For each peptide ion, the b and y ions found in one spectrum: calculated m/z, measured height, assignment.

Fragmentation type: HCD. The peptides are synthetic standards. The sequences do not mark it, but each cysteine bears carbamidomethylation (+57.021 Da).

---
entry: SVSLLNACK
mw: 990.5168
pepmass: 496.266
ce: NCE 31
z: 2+
peak_mz: [805.4236,605.3076,187.1077,492.2235,307.1435,378.1806,718.3916,274.1397,147.1128]
height: [1000,380,340,260,230,160,130,110,30]
ion: ["y7","y5","b2","y4","y2","y3","y6","b3","y1"]

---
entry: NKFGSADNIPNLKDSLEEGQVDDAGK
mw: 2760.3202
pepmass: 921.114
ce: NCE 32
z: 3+
peak_mz: [390.2136,243.1452,275.1714,907.9420,789.3737,505.2253,1362.6019,204.1343,947.4581,1814.8767,918.4163,1047.4589,604.2937,1247.5750,1186.5642,1260.0984,147.1128,834.3741,1490.6969,1160.5430,605.3042,1158.5538,447.2350,720.3311,745.8521,732.3522,802.3941,1021.5055,1079.5242,1271.6378,534.2671,757.8835,859.4156,964.4840,1158.0535,1044.5109,1079.0189,1114.5375,1244.0853,1603.7810,474.2327,801.3995,922.4629,1015.4949,1717.8239,857.9416]
height: [1000,842,748,737,621,610,558,526,495,453,411,400,368,368,295,284,242,232,232,200,158,158,137,137,137,105,105,105,84,84,74,74,74,74,63,53,53,53,53,53,42,42,42,42,42,32]
ion: ["b3","b2","y3","y17²⁺","y8","y5","y13","y2","b9","y17","y9","y10","y6","y12","y23²⁺","y24²⁺","y1","b8","y14","y11","b6","b11","b4","b7","y14²⁺","y7","y15²⁺","y19²⁺","b20²⁺","b12","b5","b14²⁺","y16²⁺","y18²⁺","y22²⁺","b10","y20²⁺","y21²⁺","b23²⁺","y15","b9²⁺","b15²⁺","b17²⁺","b19²⁺","y16","b16²⁺"]

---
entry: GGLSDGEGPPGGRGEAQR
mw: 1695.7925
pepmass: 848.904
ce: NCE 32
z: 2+
peak_mz: [634.3105,541.2785,175.1190,374.2146,512.7678,1323.5924,560.2787,1522.6881,228.1343,616.2573,691.8240,735.3400,315.1663,503.2572,673.2787,1137.5283]
height: [1000,340,110,100,70,50,40,40,20,20,20,20,10,10,10,10]
ion: ["y13²⁺","y11²⁺","y1","y3","y10²⁺","b15","y5","b17","b3","b7","y14²⁺","y15²⁺","b4","y4","b8","b13"]

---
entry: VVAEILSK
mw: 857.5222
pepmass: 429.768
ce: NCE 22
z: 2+
peak_mz: [660.3926,199.1441,759.4611,589.3555,234.1448,380.2342,460.3130,270.1812,347.2289]
height: [1000,330,130,50,30,30,30,20,20]
ion: ["y6","b2","y7","y5","y2","y7²⁺","y4","b3","y3"]

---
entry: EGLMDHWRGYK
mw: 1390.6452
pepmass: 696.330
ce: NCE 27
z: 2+
peak_mz: [846.4370,623.2771,631.8086,961.4639,709.3780,546.7558,300.1554,423.7221,546.2228,1092.5044,603.2979,187.0713,683.2817,367.1976,523.2987,147.1128,1245.5470,1025.4622,481.2356,869.3610,310.1761,431.1959,541.7454,355.1927,513.2347,1082.4836,1205.5884]
height: [1000,820,680,500,490,410,390,390,270,260,250,240,240,200,190,170,140,110,100,80,70,50,50,40,40,40,30]
ion: ["y6","b10²⁺","y10²⁺","y7","y5","y8²⁺","b3","y6²⁺","b5","y8","y9²⁺","b2","b6","y3","y4","y1","b10","b8","y7²⁺","b7","y2","b4","b9²⁺","y5²⁺","b8²⁺","b9","y9"]

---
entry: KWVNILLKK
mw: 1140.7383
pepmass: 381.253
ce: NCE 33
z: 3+
peak_mz: [275.2078,388.2918,501.3759,147.1128,528.2929,641.3770,414.2500,728.5029,315.1815,251.1916,827.5713]
height: [1000,939,757,485,424,394,333,151,91,61,61]
ion: ["y2","y3","y4","y1","b4","b5","b3","y6","b2","y4²⁺","y7"]